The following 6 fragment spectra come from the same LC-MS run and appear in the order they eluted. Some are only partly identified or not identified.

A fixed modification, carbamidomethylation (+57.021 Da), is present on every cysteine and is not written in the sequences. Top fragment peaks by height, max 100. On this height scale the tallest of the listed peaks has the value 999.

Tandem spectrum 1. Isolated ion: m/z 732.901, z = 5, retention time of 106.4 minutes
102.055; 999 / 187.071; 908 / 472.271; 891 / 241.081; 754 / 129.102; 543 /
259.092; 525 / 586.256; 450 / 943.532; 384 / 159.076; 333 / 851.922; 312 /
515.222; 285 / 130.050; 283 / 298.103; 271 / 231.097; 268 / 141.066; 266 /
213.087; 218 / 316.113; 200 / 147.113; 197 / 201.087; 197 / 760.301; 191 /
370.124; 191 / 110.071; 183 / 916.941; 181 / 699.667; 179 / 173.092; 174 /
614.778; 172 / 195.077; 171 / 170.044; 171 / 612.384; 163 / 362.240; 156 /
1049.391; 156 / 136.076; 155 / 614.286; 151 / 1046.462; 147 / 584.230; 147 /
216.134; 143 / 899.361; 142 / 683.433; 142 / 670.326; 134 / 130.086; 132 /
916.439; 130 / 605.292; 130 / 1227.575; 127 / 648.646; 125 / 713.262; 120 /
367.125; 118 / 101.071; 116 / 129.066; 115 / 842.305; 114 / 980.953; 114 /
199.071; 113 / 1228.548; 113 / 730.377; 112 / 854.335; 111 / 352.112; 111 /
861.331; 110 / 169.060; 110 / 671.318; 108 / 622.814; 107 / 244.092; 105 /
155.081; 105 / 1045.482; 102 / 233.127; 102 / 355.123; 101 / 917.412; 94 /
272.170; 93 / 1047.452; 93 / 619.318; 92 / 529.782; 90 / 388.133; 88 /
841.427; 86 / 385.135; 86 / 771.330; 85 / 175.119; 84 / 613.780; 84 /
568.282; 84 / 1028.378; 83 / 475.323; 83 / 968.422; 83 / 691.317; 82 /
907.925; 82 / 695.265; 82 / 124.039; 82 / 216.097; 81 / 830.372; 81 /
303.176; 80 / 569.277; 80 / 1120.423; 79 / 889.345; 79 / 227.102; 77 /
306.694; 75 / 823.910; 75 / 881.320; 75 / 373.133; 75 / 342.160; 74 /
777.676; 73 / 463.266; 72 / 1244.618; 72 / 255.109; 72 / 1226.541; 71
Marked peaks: y1+ (147.11) | y3+ (362.24) | y4+ (475.32) | y5+ (612.38) | y5++ (306.69) | y8+ (943.53) | y8++ (472.27) | y9++ (529.78) | y11+ (1244.62) | y11++ (622.81) | y13++ (730.38) | y16++ (851.92) | y16+++ (568.28) | y17++ (916.44) | y18++ (980.95) | y19++ (1045.48) | b2+ (201.09) | y1-H2O+ (129.10) | y1-NH3+ (130.09) | y8-H2O++ (463.27) | y17-NH3++ (907.93) | b6-H3PO4+ (584.23) | b7-H3PO4+ (713.26) | b8-H3PO4+ (842.31) | b10-H3PO4+ (1028.38) | a2+ (173.09) | internal-GEG (244.09) | internal-EEG-H2O (298.10) | internal-EEG (316.11) | internal-EEE-H2O (370.12) | internal-EGEG (373.13) | internal-EEE (388.13) | immonium Q (101.07) | immonium E (102.06) | immonium H (110.07) | immonium Y (136.08) | y17++ isotope (916.94)
Rank 1: AEQGS[Phospho]EEEGEGEEEEEEGGESKADDPYAHLSKK picked at isotope +1 (0.99)
Theoretical neutral mass: 3658.4592 Da

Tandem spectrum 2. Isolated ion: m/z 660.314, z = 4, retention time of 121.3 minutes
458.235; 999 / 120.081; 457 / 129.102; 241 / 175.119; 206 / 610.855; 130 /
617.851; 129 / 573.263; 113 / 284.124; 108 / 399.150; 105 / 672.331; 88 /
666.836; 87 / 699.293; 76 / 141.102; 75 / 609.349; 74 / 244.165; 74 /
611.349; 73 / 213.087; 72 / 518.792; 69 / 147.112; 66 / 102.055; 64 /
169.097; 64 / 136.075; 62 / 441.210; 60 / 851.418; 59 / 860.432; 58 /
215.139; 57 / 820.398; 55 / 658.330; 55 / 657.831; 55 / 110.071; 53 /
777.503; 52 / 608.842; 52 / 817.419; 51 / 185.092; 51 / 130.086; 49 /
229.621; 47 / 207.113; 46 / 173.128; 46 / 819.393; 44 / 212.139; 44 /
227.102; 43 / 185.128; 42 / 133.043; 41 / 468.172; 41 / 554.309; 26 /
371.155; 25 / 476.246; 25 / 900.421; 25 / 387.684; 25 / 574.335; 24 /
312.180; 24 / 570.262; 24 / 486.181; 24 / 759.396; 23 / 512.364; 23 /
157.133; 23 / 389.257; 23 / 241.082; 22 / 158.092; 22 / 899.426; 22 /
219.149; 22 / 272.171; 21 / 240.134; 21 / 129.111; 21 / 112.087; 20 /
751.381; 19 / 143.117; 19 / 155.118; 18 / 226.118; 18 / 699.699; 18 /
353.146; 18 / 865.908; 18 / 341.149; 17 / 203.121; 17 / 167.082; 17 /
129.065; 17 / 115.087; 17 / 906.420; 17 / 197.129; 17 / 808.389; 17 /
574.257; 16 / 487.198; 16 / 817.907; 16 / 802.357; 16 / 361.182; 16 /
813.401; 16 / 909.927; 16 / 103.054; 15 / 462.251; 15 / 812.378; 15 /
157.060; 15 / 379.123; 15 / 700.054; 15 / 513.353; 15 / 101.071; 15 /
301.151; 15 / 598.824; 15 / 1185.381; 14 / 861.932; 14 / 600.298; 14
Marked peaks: y1+ (175.12) | y3+ (361.18) | y4+ (458.24) | y4++ (229.62) | y5+ (573.26) | y6+ (672.33) | y7+ (819.39) | y8+ (906.42) | b4+ (512.36) | b12++ (666.84) | b15++ (808.39) | b16++ (865.91) | y1-NH3+ (158.09) | y4-NH3+ (441.21) | b6-NH3+ (759.40) | b7-H3PO4+ (777.50) | b7-H3PO4++ (389.26) | b11-H3PO4++ (574.34) | b12-H3PO4++ (617.85) | b12-H2O++ (657.83) | b12-NH3++ (658.33) | b17-H3PO4++ (860.43) | b17-H2O++ (900.42) | internal-PA-CO (141.10) | internal-SP-H2O (167.08) | internal-PA (169.10) | internal-SP (185.09) | internal-VP (197.13) | internal-PD (213.09) | internal-PAD (284.12) | internal-PDSA (371.16) | internal-PADD (399.15) | internal-PADDS (486.18) | immonium E (102.06) | immonium R-NH3 (112.09) | immonium F (120.08) | y7+ isotope (820.40)
Rank 1: VKRKPS[Phospho]VPDSASPADDSFVDPGER picked at isotope +2 (0.90); alternatively VKRKPSVPDSAS[Phospho]PADDSFVDPGER picked at isotope +2 (0.05); alternatively VKRKPSVPDS[Phospho]ASPADDSFVDPGER picked at isotope +2 (0.05)
Theoretical neutral mass: 2635.2279 Da

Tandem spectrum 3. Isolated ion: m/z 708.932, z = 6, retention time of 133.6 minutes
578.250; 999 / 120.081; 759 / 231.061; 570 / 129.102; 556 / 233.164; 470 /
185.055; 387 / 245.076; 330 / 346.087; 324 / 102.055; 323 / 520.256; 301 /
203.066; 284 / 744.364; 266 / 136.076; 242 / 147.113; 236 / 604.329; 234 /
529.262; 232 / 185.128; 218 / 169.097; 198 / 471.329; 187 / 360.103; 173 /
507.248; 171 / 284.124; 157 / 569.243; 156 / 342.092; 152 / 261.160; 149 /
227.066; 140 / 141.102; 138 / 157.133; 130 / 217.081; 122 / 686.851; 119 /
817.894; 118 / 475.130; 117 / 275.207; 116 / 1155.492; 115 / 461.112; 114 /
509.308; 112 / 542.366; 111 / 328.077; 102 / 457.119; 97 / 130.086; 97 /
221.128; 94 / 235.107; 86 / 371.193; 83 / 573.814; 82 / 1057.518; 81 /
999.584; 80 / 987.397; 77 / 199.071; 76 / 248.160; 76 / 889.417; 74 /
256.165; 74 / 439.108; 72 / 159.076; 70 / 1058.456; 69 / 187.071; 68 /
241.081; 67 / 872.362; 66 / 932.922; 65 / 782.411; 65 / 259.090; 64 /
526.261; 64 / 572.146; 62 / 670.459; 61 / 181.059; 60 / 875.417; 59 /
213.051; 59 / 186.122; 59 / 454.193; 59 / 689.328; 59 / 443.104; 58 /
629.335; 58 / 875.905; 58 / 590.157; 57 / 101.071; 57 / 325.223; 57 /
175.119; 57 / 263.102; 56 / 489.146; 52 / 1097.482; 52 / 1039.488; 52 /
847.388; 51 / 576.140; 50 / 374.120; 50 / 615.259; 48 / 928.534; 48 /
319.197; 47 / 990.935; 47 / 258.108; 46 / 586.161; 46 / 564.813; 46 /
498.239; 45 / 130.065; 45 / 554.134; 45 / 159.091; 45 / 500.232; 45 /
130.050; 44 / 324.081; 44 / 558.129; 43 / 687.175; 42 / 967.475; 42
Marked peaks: y1+ (147.11) | y2+ (275.21) | y4+ (471.33) | y5+ (542.37) | y6+ (670.46) | y9+ (999.58) | y10++ (564.81) | y11++ (629.34) | y12++ (686.85) | y13++ (744.36) | y14++ (817.89) | y15++ (875.42) | y16++ (932.92) | b2+ (185.13) | b3+ (256.17) | b4+ (371.19) | b5+ (500.23) | b6+ (615.26) | y1-H2O+ (129.10) | y1-NH3+ (130.09) | a2+ (157.13) | internal-AAD (258.11) | internal-PVK (325.22) | internal-DED-H2O (342.09) | internal-DDD (346.09) | internal-DED (360.10) | internal-DEE (374.12) | internal-DDDD (461.11) | internal-DEDD (475.13) | internal-DDEE (489.15) | immonium E (102.06) | immonium F (120.08)
Rank 1: LAADEDDDDDDEEDDDEDDDDDDFDDEEAEEKAPVKK picked at isotope +2 (0.99)
Theoretical neutral mass: 4245.5433 Da

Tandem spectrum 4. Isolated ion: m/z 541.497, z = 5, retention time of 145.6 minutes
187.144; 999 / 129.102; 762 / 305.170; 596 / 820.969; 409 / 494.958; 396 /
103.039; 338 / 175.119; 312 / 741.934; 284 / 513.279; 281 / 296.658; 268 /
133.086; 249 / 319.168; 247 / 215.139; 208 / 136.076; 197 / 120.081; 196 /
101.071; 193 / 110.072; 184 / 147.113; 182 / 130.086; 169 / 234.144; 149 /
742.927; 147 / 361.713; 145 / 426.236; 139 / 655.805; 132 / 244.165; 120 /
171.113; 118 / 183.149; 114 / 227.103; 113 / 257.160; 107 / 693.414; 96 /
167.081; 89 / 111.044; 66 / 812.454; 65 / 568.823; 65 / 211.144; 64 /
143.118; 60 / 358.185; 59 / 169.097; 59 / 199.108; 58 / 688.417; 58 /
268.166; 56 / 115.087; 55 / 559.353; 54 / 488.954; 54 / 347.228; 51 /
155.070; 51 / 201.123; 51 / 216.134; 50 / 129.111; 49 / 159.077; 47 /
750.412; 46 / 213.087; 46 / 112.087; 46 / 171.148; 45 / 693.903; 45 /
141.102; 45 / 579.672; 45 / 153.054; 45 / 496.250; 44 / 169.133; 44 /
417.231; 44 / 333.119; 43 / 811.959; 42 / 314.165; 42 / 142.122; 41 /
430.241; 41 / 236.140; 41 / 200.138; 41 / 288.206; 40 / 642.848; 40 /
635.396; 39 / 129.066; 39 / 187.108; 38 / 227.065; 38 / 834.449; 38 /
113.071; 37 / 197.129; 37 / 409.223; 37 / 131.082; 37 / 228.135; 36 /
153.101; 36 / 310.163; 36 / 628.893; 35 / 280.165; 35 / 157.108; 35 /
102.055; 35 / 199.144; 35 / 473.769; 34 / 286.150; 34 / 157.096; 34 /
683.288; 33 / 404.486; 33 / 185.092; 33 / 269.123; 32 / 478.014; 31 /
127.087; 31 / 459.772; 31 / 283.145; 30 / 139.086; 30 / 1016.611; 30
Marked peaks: y1+ (147.11) | y2+ (234.14) | y3+ (347.23) | y11++ (628.89) | y12++ (693.41) | y13++ (741.93) | y13+++ (494.96) | y15++ (820.97) | b2+ (200.14) | y1-H2O+ (129.10) | y1-NH3+ (130.09) | y2-H2O+ (216.13) | y15-H2O++ (811.96) | y15-NH3++ (812.45) | b7-H3PO4++ (319.17) | b8-H3PO4+ (750.41) | b9-H3PO4++ (426.24) | immonium Q (101.07) | immonium E (102.06) | immonium R-NH3 (112.09)
Rank 1: KASSPS[Phospho]PLTIGTPESQRKPSIILSK picked at isotope +1 (0.40); alternatively KASS[Phospho]PSPLTIGTPESQRKPSIILSK picked at isotope +1 (0.30); alternatively KAS[Phospho]SPSPLTIGTPESQRKPSIILSK picked at isotope +1 (0.20)

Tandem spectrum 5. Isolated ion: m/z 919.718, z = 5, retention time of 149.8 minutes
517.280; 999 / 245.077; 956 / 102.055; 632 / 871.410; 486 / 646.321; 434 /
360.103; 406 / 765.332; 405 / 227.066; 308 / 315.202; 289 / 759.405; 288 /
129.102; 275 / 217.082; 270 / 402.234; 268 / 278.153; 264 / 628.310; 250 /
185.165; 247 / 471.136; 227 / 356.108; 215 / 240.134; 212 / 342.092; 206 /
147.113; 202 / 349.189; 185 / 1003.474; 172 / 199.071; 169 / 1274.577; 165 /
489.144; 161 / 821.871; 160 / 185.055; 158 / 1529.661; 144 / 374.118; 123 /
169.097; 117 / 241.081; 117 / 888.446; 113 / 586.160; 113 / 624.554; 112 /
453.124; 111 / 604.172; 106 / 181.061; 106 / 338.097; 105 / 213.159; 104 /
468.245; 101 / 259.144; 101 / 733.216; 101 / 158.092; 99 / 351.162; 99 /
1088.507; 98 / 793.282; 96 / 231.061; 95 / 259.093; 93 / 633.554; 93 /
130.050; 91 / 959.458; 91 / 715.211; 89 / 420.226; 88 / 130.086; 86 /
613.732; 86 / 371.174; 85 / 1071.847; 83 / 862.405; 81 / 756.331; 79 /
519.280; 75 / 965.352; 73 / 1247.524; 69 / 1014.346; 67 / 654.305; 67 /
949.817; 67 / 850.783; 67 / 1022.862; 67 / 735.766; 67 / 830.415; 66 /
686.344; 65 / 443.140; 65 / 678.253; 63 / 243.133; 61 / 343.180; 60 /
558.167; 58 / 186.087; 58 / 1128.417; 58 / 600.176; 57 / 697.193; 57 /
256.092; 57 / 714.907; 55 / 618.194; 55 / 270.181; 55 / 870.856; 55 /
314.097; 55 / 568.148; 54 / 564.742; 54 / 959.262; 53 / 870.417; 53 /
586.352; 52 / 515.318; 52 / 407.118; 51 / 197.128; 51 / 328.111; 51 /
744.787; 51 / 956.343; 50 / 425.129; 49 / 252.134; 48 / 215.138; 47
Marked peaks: y1+ (147.11) | y2+ (278.15) | y3+ (349.19) | y4+ (420.23) | y5+ (517.28) | y5++ (259.14) | y6+ (646.32) | y7+ (759.41) | y8+ (888.45) | y9+ (1003.47) | b2+ (186.09) | b6+ (686.34) | b10++ (613.73) | b11++ (678.25) | b12++ (735.77) | b13++ (793.28) | b14++ (850.78) | y1-H2O+ (129.10) | y1-NH3+ (130.09) | y6-H2O+ (628.31) | b10-H3PO4++ (564.74) | b16-H3PO4++ (949.82) | b17-H3PO4++ (1014.35) | a2+ (158.09) | internal-PAA (240.13) | internal-EDD-H2O (342.09) | internal-DEE-H2O (356.11) | internal-EDD (360.10) | internal-PAAM (371.17) | internal-DEE (374.12) | internal-EEDD (489.14) | immonium E (102.06)
Rank 1: NAKKEDS[Phospho]DEEEDDDS[Phospho]EEDEEDDEDEDEDEDEIEPAAMK picked at isotope +2 (0.99)
Theoretical neutral mass: 4591.5434 Da

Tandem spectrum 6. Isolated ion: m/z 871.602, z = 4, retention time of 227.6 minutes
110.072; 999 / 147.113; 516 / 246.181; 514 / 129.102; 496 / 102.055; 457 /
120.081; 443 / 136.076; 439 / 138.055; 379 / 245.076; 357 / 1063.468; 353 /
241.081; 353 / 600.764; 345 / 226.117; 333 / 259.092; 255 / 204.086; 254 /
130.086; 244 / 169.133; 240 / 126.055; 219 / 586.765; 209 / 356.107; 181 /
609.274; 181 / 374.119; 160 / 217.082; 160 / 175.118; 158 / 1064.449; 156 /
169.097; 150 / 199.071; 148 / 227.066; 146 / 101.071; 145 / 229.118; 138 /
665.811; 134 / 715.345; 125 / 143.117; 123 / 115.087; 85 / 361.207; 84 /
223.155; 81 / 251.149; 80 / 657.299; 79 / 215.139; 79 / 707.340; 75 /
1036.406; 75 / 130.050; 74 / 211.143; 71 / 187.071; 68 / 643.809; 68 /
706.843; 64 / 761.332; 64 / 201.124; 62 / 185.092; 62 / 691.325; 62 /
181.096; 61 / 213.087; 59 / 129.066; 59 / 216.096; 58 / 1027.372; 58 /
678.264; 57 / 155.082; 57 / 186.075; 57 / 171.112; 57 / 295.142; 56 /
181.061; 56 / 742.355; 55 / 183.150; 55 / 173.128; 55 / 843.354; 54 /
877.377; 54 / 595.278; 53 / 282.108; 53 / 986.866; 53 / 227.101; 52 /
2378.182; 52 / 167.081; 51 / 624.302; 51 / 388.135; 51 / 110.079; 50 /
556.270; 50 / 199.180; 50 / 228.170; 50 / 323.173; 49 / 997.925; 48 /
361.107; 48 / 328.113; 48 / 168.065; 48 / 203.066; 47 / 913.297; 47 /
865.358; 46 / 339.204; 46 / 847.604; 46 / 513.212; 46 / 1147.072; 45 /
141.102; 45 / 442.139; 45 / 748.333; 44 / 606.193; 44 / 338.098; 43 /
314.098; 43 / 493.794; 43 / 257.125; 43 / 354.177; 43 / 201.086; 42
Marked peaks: no ion series assigned
Rank 1: unidentified

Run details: The origin of the sample is Homo sapiens. Sample conditions: health: multiple myeloma; strain: AMO-1; extract: phosphopeptide enrichment (Fe3+-IMAC). Cleavage enzyme: trypsin. The fragmentation method was HCD, and the measurements were made on Q Exactive Plus.